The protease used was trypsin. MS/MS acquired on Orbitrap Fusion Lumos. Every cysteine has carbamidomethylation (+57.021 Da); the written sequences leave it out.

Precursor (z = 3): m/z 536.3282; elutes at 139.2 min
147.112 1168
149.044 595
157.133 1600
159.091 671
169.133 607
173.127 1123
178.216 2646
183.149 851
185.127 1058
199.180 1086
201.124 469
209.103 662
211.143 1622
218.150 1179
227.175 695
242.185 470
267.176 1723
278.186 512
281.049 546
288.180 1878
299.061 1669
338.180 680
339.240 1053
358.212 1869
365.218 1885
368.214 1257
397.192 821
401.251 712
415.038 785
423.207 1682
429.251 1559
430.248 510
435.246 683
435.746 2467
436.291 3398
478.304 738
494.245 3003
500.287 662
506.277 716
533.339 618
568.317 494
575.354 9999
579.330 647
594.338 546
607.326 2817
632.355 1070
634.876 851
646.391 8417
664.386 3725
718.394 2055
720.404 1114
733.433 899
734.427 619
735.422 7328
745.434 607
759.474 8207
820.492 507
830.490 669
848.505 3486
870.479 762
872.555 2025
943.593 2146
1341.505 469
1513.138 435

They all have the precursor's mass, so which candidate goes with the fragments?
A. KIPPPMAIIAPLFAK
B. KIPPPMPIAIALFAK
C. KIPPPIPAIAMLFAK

Which one? A, KIPPPMAIIAPLFAK.

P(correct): 99%
Peak labels: 147.112: y1, 218.150: y2, 365.218: y3, 478.304: y4, 575.354: y5, 288.180: y5^2+, 646.391: y6, 759.474: y7, 872.555: y8, 943.593: y9, 634.876: y12^2+, 242.185: b2, 339.240: b3, 436.291: b4, 533.339: b5, 267.176: b5^2+, 664.386: b6, 735.422: b7, 368.214: b7^2+, 848.505: b8, 201.124: y2-NH3, 718.394: b7-NH3, 830.490: b8-H2O, 157.133: int AI-CO, 183.149: int IP-CO, 185.127: int AI, 199.180: int II-CO, 211.143: int IP, 227.175: int II, 358.212: int PLF, 397.192: int PPMA, 423.207: int PPPM, 429.251: int MAII, 494.245: int PPPMA, 607.326: int PPPMAI